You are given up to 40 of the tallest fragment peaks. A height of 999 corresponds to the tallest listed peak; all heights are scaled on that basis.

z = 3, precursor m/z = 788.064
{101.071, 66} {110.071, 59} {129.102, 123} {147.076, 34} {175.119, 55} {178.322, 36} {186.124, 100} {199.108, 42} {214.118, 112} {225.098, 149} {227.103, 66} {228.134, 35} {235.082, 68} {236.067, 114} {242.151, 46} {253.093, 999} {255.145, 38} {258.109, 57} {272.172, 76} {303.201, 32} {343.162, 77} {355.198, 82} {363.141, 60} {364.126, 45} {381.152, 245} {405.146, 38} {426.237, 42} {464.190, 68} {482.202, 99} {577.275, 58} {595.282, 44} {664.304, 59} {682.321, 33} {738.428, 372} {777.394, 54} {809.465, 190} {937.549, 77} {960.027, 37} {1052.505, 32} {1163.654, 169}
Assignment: DHQTLSIQEM[Oxidation]PEKAPAGQLPR, 0.99
Modifications: oxidation on M10; Formula: C100H164N30O34S; Backbone bonds with an ion: 12 of 20
What each peak is: 253.093 = b2; 738.428 = y7; 381.152 = b3; 809.465 = y8; 1163.654 = y11; 225.098 = a2; 482.202 = b4; 355.198 = internal PEK; 937.549 = y9; 272.172 = y2; 464.190 = b4-H2O; 235.082 = b2-H2O; 227.103 = internal PE; 101.071 = Q immonium; 363.141 = b3-H2O; 664.304 = b6-H2O; 110.071 = H immonium; 577.275 = b5-H2O; 258.109 = internal QE; 175.119 = y1; 777.394 = b7-H2O; 242.151 = internal IQ; 364.126 = b3-NH3; 595.282 = b5; 426.237 = internal PEKA; 199.108 = internal PE-CO; 255.145 = y2-NH3; 405.146 = internal QEM[Oxidation]; 682.321 = b6; 1052.505 = b9

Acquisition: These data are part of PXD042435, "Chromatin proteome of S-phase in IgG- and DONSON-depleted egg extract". Sample: Xenopus laevis. The sample: material: egg extract replicating chromatin; fraction: band 06. The peptides come from proteins digested with trypsin. The data come from Orbitrap Fusion Lumos.